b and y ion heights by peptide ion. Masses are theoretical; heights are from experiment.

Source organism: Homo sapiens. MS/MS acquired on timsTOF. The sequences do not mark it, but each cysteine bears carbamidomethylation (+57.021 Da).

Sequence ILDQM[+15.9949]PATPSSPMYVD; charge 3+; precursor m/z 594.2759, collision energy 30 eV
m/z 996.43 I 100 y9
m/z 617.30 I 70 b5
m/z 227.18 I 68 b2
m/z 1067.47 I 47 y10
m/z 1164.52 I 35 y11

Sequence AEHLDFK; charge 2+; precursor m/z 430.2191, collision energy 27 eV
m/z 566.26 I 100 b5
m/z 338.15 I 91 b3
m/z 294.18 I 59 y2
m/z 451.23 I 56 b4
m/z 409.21 I 39 y3
m/z 713.33 I 38 b6
m/z 659.35 I 37 y5
m/z 522.29 I 24 y4
m/z 788.39 I 20 y6

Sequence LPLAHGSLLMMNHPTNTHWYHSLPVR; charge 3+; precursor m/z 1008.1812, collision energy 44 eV
m/z 395.27 I 100 b4
m/z 902.55 I 98 b9
m/z 871.48 I 52 y7
m/z 532.32 I 23 b5
m/z 1057.56 I 20 y8

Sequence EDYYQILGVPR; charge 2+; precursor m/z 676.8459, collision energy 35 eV
m/z 541.35 I 100 y5
m/z 654.43 I 91 y6
m/z 428.26 I 90 y4
m/z 245.08 I 51 b2
m/z 371.24 I 42 y3
m/z 571.20 I 27 b4
m/z 699.26 I 25 b5
m/z 782.49 I 25 y7
m/z 945.55 I 25 y8
m/z 272.17 I 24 y2
m/z 408.14 I 21 b3
m/z 982.45 I 20 b8
m/z 1108.61 I 15 y9
m/z 1178.57 I 14 b10
m/z 925.43 I 5 b7

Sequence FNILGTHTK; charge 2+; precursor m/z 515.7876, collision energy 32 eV
m/z 543.29 I 100 y5
m/z 656.37 I 29 y6
m/z 769.46 I 21 y7
m/z 385.22 I 19 y3
m/z 486.27 I 18 y4
m/z 883.50 I 17 y8
m/z 375.20 I 16 b3
m/z 545.31 I 13 b5
m/z 262.12 I 12 b2
m/z 783.41 I 7 b7

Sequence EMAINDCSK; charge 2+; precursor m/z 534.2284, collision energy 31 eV
m/z 623.25 I 100 y5
m/z 736.33 I 60 y6
m/z 394.18 I 42 y3
m/z 509.20 I 36 y4
m/z 332.13 I 30 b3
m/z 807.37 I 24 y7

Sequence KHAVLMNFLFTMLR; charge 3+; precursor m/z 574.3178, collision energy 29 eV
m/z 667.36 I 100 y5
m/z 419.24 I 99 y3
m/z 471.25 I 65 b8++
m/z 527.80 I 61 b9++
m/z 780.44 I 58 y6
m/z 941.50 I 58 b8
m/z 794.43 I 53 b7
m/z 601.33 I 44 b10++
m/z 927.51 I 44 y7
m/z 520.29 I 42 y4
m/z 549.35 I 33 b5
m/z 680.39 I 31 b6
m/z 1041.56 I 19 y8

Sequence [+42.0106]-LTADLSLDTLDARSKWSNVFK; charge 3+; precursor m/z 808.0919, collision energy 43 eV
m/z 871.44 I 100 b8
m/z 669.35 I 74 y11++
m/z 1085.57 I 63 b10
m/z 1048.04 I 57 y18++
m/z 594.32 I 55 y5
m/z 254.15 I 54 y4++
m/z 972.49 I 54 b9
m/z 1337.70 I 51 y11
m/z 1138.58 I 40 b20++
m/z 714.37 I 38 b13++
m/z 776.42 I 18 y13++

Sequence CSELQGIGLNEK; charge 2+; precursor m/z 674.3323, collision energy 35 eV
m/z 858.47 I 100 y8
m/z 377.11 I 82 b3
m/z 788.36 I 82 b7
m/z 390.20 I 75 y3
m/z 490.20 I 71 b4
m/z 673.39 I 70 y6
m/z 675.28 I 65 b6
m/z 971.55 I 58 y9
m/z 560.30 I 55 y5
m/z 730.41 I 35 y7